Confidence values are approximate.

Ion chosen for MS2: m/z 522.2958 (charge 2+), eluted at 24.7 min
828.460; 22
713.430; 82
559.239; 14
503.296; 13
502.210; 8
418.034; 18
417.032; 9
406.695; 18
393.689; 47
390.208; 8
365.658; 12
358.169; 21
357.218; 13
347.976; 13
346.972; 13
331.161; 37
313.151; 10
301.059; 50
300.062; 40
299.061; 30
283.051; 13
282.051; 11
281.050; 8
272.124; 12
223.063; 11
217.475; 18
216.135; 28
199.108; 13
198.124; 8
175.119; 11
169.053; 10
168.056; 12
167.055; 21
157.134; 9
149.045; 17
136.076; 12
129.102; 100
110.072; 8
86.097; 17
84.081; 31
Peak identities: 175.12 [y1+], 390.21 [y3+], 503.30 [y4+], 713.43 [y6+], 357.22 [y6++], 828.46 [y7+], 216.14 [b2+], 331.16 [b3+], 198.12 [b2-H2O+], 199.11 [b2-NH3+], 313.15 [b3-H2O+], 84.08 [immonium K-NH3], 86.10 [immonium L/I]
Match: SKDPLLSQR
Match confidence: high
Modifications: none | Formula: C44H78N14O15 | Precursor mass error: -0.1 ppm | Share of listed intensity explained: 35% | Bond coverage: 5 of 8 | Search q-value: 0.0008 | Protein match: Nucleolar protein 12 (Nol12, Q8BG17) | Position in protein: 154-162 | Measured neutral mass: 1042.577 Da | Residues the ladder does not order: S1-K2, P4-L5, S7-Q8

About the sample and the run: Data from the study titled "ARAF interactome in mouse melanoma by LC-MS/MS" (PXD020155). The biological material was derived from Mus musculus. Experimental condition: strain: NRAS-mutated mouse melanoma cells; material: cultured melanoma cells; medium: HAM F-12 with 10% fetal bovine serum; extract: anti-ARAF immunoprecipitation, on-bead tryptic digest. The proteins underwent trypsin digestion. The mass spectrometer used was Q Exactive HF-X, with HCD as the fragmentation method.